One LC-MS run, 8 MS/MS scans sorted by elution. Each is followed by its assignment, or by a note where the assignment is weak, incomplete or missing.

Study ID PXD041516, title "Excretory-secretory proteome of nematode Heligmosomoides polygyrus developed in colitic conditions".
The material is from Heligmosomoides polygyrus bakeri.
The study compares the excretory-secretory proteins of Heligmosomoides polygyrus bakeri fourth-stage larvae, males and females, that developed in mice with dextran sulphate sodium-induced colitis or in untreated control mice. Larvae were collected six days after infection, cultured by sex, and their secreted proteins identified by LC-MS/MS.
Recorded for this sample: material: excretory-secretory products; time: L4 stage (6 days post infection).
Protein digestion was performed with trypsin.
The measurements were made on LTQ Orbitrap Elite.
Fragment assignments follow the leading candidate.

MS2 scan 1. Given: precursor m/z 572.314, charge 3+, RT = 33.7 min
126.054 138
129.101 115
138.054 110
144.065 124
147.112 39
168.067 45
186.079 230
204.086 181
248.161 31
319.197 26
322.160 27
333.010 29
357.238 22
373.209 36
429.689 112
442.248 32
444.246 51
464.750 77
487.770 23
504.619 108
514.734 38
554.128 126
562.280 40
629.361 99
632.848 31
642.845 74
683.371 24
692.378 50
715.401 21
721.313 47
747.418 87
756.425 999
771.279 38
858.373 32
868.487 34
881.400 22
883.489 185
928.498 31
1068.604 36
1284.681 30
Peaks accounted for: no assignments
Leading candidate: no confident match
Neutral mass: 1713.920 Da

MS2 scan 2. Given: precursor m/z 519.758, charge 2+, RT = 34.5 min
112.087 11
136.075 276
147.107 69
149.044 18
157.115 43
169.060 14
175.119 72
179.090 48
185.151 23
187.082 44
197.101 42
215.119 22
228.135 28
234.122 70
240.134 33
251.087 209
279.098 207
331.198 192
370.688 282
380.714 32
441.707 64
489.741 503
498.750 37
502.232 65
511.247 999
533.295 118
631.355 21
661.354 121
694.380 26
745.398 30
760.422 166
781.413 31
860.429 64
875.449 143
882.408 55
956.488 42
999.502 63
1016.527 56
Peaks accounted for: [(136.075, "Y immonium"), (228.135, "internal VQ"), (279.098, "b2"), (331.198, "y3"), (380.714, "y7^2+"), (511.247, "p-NH3^2+"), (533.295, "y5"), (661.354, "y6"), (760.422, "y7"), (875.449, "y8")]
Leading candidate: YDVQTTPSK, probability 0.85
Cleavages seen: 5 of 8
Neutral mass: 1037.501 Da

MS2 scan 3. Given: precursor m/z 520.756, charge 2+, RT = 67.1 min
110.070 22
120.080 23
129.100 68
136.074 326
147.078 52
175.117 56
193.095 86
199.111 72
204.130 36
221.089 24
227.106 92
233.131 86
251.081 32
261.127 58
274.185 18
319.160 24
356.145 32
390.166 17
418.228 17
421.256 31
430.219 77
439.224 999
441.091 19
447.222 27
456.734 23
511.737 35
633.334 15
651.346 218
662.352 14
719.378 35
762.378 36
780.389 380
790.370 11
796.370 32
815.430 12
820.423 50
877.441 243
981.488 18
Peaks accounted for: [(120.080, "F immonium"), (136.074, "Y immonium"), (175.117, "y1"), (233.131, "a2"), (261.127, "b2"), (274.185, "y2"), (356.145, "internal PEE"), (390.166, "b3"), (421.256, "y3"), (430.219, "y7-H2O^2+"), (439.224, "y7^2+"), (633.334, "y5-H2O"), (651.346, "y5"), (762.378, "y6-H2O"), (780.389, "y6"), (877.441, "y7")]
Leading candidate: YPEETFVR, probability 0.95
Cleavages seen: 6 of 7
Neutral mass: 1039.497 Da

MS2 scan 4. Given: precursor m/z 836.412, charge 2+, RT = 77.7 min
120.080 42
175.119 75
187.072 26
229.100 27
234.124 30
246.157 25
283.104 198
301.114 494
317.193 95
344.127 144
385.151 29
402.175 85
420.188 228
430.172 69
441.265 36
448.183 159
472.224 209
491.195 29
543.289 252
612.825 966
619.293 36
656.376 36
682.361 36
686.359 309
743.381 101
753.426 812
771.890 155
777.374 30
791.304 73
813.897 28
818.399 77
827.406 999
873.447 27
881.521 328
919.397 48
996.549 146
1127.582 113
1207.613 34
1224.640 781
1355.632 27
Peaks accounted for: no assignments
Leading candidate: no peptide assigned
Neutral mass: 1670.809 Da

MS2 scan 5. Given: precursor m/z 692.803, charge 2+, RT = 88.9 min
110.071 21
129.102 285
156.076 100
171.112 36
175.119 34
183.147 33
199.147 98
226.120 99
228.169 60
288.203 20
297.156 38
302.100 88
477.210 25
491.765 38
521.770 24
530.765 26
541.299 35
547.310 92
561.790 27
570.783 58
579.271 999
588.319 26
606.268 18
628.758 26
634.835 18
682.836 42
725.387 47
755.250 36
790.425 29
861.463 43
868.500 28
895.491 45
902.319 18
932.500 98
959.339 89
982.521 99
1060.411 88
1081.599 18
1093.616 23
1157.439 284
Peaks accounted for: no assignments
Leading candidate: unidentified
Neutral mass: 1383.591 Da

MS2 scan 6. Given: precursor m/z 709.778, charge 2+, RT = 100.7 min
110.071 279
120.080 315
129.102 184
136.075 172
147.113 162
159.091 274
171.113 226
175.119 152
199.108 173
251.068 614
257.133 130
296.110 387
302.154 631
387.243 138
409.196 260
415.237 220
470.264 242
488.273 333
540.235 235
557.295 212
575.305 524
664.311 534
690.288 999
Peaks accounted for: no assignments
Leading candidate: no peptide assigned
Neutral mass: 1417.541 Da

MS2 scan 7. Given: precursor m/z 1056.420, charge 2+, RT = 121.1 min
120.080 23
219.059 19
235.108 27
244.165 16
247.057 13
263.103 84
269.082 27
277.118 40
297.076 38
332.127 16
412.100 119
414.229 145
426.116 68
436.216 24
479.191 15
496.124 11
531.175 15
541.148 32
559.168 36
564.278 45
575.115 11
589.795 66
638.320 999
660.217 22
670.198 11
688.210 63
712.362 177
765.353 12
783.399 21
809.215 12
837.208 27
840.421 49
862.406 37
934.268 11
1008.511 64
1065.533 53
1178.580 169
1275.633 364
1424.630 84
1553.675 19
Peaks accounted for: no assignments
Leading candidate: unassigned
Neutral mass: 2110.825 Da

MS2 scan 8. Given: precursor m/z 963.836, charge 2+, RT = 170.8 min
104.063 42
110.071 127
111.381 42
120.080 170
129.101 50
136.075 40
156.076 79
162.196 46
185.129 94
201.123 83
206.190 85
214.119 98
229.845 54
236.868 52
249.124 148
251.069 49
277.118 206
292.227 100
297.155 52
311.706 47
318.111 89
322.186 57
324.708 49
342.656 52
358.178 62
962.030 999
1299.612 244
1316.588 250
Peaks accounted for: no assignments
Leading candidate: unidentified
Neutral mass: 1925.657 Da